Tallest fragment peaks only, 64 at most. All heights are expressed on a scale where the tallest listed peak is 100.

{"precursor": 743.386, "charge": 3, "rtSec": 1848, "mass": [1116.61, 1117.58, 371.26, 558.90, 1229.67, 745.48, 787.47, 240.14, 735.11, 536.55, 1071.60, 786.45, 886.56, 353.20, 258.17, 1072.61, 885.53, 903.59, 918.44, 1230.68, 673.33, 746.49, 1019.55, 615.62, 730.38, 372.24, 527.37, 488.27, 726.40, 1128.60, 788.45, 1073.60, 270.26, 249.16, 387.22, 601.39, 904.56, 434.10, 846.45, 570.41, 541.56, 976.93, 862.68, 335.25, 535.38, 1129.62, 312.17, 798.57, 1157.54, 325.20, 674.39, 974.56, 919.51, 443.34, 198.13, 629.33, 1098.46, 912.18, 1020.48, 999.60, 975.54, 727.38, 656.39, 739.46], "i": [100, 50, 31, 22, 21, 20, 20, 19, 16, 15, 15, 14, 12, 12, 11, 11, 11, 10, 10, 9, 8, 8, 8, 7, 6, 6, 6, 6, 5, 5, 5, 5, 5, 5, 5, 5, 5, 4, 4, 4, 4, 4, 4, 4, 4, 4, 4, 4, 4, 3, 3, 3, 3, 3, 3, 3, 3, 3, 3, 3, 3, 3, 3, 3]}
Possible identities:
  KADGSVDIVNTGPAGTPLTTADK, 0.99
PTMs: none
Formula: C94H158N26O36
Monoisotopic mass: 2227.1332 Da
Backbone bonds with an ion: 10 of 22
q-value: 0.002
Precursor neutral mass: 2227.136 Da
Fragment ions: 527.37 y11-18^2, 535.38 y5, 536.55 y11^2, 656.39 b7-17, 673.33 b7, 674.39 b7 isotope, 745.48 y7, 746.49 y7 isotope, 786.45 b8, 846.45 y8, 885.53 b9 or y18^2, 886.56 y9-17, 903.59 y9, 904.56 y9 isotope, 974.56 y10, 999.60 b10, 1071.60 y11, 1072.61 y11 isotope, 1128.60 y12, 1129.62 y12 isotope, 1157.54 b12, 1229.67 y13, 1230.68 y13 isotope

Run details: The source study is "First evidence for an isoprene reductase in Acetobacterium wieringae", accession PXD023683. Sample details: organism: enrichment culture (Acetobacterium wieringae and Comamonas sp.); material: cells; medium: H2/bicarbonate minimal medium; treatment: no isoprene; time: 10 days. The proteins underwent trypsin digestion. Acquisition: HCD on Orbitrap Fusion Lumos. Low-resolution MS/MS; allow 0.5 m/z on fragment masses.